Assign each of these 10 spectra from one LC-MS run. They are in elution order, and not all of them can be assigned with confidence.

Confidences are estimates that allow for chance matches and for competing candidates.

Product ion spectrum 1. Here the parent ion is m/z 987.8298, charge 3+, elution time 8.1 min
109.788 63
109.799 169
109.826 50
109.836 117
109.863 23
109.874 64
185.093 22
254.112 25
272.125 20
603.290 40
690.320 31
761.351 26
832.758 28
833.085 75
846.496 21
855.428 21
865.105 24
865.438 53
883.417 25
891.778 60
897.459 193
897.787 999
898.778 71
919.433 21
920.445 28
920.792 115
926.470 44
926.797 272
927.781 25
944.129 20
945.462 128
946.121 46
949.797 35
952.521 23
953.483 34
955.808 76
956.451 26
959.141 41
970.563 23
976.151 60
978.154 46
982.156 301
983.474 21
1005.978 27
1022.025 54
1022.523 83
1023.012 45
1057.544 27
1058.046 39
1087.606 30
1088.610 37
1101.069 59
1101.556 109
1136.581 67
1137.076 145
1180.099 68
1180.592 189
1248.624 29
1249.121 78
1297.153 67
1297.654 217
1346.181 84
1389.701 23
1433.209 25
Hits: unknown

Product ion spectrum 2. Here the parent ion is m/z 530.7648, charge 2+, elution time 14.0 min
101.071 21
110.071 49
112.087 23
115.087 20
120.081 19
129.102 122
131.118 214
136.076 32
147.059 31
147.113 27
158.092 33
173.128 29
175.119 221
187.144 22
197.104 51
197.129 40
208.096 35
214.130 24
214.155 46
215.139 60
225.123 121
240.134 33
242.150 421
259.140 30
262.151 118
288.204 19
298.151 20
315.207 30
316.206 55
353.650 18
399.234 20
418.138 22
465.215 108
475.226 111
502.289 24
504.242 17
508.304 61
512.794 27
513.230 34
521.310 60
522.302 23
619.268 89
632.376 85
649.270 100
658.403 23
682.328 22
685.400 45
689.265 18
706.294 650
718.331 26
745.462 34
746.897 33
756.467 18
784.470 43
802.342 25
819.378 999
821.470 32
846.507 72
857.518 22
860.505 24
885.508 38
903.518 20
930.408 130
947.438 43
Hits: none found
A peptide near this m/z would explain some peaks: GRTIGSIVTR/2 at m/z 530.32, with y1 175.119, b2 214.130, y6 632.376, b7 685.400, y7 745.462, b8 784.470, y8 846.507

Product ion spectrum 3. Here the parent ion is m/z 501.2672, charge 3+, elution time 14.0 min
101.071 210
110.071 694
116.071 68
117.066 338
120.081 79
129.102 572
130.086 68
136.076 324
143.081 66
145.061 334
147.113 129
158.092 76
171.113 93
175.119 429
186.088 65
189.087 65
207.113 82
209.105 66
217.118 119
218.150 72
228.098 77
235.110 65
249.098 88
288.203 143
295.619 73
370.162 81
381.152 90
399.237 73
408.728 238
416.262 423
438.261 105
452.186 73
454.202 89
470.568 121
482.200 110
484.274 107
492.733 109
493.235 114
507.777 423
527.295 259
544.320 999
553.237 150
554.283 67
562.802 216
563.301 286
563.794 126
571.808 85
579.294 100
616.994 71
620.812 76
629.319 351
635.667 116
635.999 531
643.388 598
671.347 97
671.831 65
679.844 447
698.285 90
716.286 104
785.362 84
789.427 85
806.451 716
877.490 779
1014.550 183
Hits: none found

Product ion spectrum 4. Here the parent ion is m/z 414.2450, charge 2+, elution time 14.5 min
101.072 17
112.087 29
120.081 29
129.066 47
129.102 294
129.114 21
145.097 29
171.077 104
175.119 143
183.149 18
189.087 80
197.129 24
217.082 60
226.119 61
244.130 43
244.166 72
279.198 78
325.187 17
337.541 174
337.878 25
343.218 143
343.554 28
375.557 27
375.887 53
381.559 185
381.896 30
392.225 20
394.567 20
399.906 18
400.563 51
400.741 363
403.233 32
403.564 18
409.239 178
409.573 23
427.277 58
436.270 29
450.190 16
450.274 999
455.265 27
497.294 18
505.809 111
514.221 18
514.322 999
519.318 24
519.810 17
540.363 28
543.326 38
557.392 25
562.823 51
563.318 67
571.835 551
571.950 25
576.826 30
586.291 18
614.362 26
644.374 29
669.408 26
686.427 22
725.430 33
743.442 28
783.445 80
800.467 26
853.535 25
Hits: no confident match

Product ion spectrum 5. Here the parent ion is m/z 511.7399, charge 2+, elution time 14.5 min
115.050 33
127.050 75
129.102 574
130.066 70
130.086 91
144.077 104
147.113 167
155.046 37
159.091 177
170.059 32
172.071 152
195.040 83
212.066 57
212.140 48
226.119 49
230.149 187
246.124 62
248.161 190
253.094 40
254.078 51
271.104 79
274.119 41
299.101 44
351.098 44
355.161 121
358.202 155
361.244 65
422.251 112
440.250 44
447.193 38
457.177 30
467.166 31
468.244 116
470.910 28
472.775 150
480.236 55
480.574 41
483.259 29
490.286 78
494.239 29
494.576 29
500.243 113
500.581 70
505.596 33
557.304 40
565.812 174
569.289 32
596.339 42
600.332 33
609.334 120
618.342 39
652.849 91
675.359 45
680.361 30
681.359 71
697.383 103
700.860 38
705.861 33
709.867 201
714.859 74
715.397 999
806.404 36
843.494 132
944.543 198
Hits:
  SEMDWARK - 60%
Ions assigned:
115.050 33 ?
127.050 75 ?
129.102 574 y1-H2O
130.066 70 ?
130.086 91 y1-NH3
144.077 104 ?
147.113 167 y1
155.046 37 ?
159.091 177 immonium W
170.059 32 ?
172.071 152 ?
195.040 83 ?
212.066 57 ?
212.140 48 ?
226.119 49 ?
230.149 187 ?
246.124 62 ?
248.161 190 ?
253.094 40 ?
254.078 51 ?
271.104 79 ?
274.119 41 ?
299.101 44 ?
351.098 44 ?
355.161 121 ?
358.202 155 ?
361.244 65 ?
422.251 112 ?
440.250 44 ?
447.193 38 ?
457.177 30 ?
467.166 31 ?
468.244 116 ?
470.910 28 ?
472.775 150 ?
480.236 55 ?
480.574 41 ?
483.259 29 ?
490.286 78 ?
494.239 29 ?
494.576 29 ?
500.243 113 ?
500.581 70 ?
505.596 33 ?
557.304 40 ?
565.812 174 ?
569.289 32 ?
596.339 42 ?
600.332 33 ?
609.334 120 ?
618.342 39 ?
652.849 91 ?
675.359 45 y5
680.361 30 ?
681.359 71 ?
697.383 103 ?
700.860 38 ?
705.861 33 ?
709.867 201 ?
714.859 74 ?
715.397 999 ?
806.404 36 y6
843.494 132 ?
944.543 198 ?
Likely also present: NGGSSWTKPQEITK/3 at m/z 511.60, with b2 172.071, y2 248.161, y3 361.244, y4 490.286, y5 618.342, y6 715.397, y7 843.494, y8 944.543

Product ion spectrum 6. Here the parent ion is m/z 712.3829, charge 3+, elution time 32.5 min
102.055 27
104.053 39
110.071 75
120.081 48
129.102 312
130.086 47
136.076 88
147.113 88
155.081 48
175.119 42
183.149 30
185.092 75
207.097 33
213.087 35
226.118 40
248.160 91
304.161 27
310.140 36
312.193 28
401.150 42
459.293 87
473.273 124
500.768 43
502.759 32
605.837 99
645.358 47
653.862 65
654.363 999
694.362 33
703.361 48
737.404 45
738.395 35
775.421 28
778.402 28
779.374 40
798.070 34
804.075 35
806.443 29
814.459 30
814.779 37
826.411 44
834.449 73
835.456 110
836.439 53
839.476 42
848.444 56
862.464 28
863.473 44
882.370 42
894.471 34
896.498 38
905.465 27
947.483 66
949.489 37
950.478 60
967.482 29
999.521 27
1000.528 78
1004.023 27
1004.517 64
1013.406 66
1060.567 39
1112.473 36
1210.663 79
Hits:
  KLAQFEASRLTDLPICMAK - 85%
Modified residues: none | Calculated mass: 2134.1279 Da | Precursor error: -0.5 ppm
Ions assigned:
102.055 27 immonium E
104.053 39 immonium M
110.071 75 ?
120.081 48 immonium F
129.102 312 y1-H2O
130.086 47 y1-NH3
136.076 88 ?
147.113 88 y1
155.081 48 ?
175.119 42 ?
183.149 30 ?
185.092 75 ?
207.097 33 ?
213.087 35 ?
226.118 40 ?
248.160 91 ?
304.161 27 ?
310.140 36 ?
312.193 28 ?
401.150 42 ?
459.293 87 ?
473.273 124 ?
500.768 43 ?
502.759 32 ?
605.837 99 ?
645.358 47 ?
653.862 65 ?
654.363 999 ?
694.362 33 ?
703.361 48 ?
737.404 45 b13^2
738.395 35 ?
775.421 28 y7
778.402 28 ?
779.374 40 ?
798.070 34 ?
804.075 35 ?
806.443 29 ?
814.459 30 ?
814.779 37 ?
826.411 44 ?
834.449 73 ?
835.456 110 ?
836.439 53 ?
839.476 42 ?
848.444 56 ?
862.464 28 ?
863.473 44 ?
882.370 42 ?
894.471 34 ?
896.498 38 ?
905.465 27 ?
947.483 66 y17^2
949.489 37 ?
950.478 60 ?
967.482 29 ?
999.521 27 ?
1000.528 78 ?
1004.023 27 y18^2
1004.517 64 ?
1013.406 66 ?
1060.567 39 ?
1112.473 36 ?
1210.663 79 ?

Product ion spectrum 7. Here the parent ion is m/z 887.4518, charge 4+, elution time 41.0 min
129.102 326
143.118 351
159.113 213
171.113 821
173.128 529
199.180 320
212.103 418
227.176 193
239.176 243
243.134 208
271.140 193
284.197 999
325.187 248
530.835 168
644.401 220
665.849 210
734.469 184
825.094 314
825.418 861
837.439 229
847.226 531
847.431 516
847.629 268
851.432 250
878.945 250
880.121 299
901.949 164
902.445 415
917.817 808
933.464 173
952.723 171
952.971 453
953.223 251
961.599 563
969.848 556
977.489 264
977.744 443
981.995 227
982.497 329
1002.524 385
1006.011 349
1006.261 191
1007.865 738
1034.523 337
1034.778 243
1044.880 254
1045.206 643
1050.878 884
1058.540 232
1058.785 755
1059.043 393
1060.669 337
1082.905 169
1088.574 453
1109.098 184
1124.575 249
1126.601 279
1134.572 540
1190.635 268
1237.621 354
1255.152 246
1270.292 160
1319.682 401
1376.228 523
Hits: no confident match

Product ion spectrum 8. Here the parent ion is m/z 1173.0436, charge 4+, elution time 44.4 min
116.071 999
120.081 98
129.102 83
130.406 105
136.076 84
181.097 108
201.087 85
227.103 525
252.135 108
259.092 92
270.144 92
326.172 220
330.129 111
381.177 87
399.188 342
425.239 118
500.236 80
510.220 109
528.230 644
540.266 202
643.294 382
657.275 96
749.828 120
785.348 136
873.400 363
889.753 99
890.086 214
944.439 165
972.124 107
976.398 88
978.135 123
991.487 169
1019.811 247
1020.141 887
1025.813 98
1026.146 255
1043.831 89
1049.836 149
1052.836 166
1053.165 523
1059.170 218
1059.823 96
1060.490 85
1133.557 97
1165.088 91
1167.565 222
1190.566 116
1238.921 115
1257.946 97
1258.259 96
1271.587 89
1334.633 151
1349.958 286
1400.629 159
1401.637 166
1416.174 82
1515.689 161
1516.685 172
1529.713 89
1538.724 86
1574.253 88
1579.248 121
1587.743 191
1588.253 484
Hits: no confident match

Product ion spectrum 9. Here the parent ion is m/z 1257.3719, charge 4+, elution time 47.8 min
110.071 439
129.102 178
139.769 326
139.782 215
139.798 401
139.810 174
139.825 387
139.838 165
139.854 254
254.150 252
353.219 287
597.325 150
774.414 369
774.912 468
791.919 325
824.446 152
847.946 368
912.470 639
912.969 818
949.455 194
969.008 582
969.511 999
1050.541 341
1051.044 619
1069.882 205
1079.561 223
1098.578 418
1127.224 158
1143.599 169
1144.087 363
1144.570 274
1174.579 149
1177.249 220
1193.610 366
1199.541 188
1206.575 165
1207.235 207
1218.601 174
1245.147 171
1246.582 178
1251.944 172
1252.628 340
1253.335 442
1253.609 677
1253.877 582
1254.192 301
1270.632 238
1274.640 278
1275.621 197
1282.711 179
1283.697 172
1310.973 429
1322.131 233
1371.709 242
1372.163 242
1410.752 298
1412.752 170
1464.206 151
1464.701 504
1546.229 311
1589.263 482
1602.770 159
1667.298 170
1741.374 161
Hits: no confident match

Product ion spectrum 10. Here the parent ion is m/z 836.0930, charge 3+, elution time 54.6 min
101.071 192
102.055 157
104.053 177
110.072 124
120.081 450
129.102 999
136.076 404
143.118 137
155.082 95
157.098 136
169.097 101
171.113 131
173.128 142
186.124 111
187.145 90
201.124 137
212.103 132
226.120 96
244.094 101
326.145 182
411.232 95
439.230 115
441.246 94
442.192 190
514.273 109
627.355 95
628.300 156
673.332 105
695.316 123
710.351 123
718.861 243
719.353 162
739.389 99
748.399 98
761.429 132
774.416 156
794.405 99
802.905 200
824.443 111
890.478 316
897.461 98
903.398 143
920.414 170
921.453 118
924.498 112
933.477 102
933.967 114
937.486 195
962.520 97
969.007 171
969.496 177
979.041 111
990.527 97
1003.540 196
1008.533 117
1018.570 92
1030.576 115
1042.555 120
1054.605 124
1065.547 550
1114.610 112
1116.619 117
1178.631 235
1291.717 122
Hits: unknown

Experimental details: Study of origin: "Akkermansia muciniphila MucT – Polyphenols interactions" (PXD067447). Organism of origin: Akkermansia muciniphila ATCC BAA-835. Conditions of this sample: strain: MucT (ATCC BAA-835); material: cells; medium: basal medium; treatment: vehicle control; time: 21 h. Proteolytic enzyme: trypsin. For these measurements the instrument was Orbitrap Exploris 480 and fragmentation was done by HCD.